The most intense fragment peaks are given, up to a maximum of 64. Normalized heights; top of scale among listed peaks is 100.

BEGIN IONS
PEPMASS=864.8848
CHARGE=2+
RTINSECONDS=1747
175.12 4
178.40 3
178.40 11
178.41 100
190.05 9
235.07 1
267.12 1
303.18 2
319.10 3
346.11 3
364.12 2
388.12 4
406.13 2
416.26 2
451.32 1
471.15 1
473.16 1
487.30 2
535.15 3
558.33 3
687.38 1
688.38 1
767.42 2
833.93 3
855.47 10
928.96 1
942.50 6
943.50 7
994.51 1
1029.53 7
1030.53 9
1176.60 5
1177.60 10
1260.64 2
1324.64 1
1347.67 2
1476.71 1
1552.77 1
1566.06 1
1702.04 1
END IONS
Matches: {"[+42.0106]-M[+15.9949]ESM[+15.9949]FSSPAEAALQR": 0.99}
Modified residues: acetylation on the N-terminus, oxidation on M1 and oxidation on M4
Elemental formula: C71H113N19O27S2
Theoretical neutral mass: 1727.7495 Da
Mass error: +3.2 ppm
Intensity explained: 30%
Backbone bonds with an ion: 13 of 14
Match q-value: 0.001
Protein match: 2-(3-amino-3-carboxypropyl)histidine synthase subunit 2 (DPH2, Q9BQC3)
Residues: 1-15
Species: Homo sapiens
Measured neutral mass: 1727.755 Da
Annotated peaks:
175.12: y1
190.05: b1
303.18: y2
319.10: b2
346.11: int ESM[+15.9949]-H2O
364.12: int ESM[+15.9949]
388.12: b3-H2O
406.13: b3
416.26: y3
487.30: y4
535.15: b4-H2O
558.33: y5
687.38: y6
855.47: y8
942.50: y9
1029.53: y10
1176.60: y11

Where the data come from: Origin (species): Homo sapiens. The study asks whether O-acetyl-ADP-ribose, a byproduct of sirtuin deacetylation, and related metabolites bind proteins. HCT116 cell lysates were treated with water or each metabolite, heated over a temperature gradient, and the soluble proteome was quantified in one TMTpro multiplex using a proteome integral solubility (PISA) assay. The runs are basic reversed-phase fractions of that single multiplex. Sample details: strain: HCT116; material: cell lysate; extract: soluble fraction after 48-58 °C heat gradient; multiplexed treatments: water control, O-acetyl-ADP-ribose, ADP-ribose, nicotinamide, NAD, AMP (1 mM each). Digestion protease: trypsin. Which instrument and fragmentation? Orbitrap Fusion Lumos and HCD.